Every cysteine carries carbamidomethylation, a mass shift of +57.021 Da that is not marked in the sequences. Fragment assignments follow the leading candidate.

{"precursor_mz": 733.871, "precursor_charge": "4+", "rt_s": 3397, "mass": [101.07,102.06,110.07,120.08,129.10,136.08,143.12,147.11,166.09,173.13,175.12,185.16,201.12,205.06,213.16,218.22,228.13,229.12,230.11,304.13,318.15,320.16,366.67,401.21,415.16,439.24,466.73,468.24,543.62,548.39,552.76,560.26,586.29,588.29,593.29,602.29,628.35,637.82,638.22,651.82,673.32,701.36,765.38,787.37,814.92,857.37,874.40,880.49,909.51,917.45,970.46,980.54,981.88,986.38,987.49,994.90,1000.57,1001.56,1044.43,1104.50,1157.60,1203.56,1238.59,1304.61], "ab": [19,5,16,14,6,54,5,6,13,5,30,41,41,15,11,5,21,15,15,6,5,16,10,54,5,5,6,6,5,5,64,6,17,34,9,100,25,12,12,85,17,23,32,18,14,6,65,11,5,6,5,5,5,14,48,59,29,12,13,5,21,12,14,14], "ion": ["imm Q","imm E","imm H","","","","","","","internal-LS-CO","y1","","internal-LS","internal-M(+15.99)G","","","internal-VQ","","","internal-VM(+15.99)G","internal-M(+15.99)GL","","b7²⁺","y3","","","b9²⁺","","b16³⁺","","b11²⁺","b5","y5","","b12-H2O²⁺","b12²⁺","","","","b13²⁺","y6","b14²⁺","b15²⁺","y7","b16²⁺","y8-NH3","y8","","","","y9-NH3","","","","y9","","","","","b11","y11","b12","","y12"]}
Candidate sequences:
- HVDAHATLSDGVVVQVM(+15.99)GLLSNSGQPER 99%
Modified residues: oxidation on M17
Theoretical neutral mass: 2931.4509 Da
Bond coverage: 17 of 27
From protein: Ras GTPase-activating protein-binding protein 2 (G3bp2, P97379)
Position in protein: 79-106
Organism: Mus musculus
Precursor neutral mass: 2931.455 Da
Order taken from the database: H1-H5, A6-T7, L8-S9, D10-G11, G18-L19, G24-Q25, P26-E27

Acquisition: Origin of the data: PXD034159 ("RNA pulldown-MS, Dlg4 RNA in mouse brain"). Taxonomy: Mus musculus. Sample conditions: material: brain lysate; extract: RNA pulldown eluate (biotin elution). enzyme=trypsin. Spectrometer: Q Exactive HF.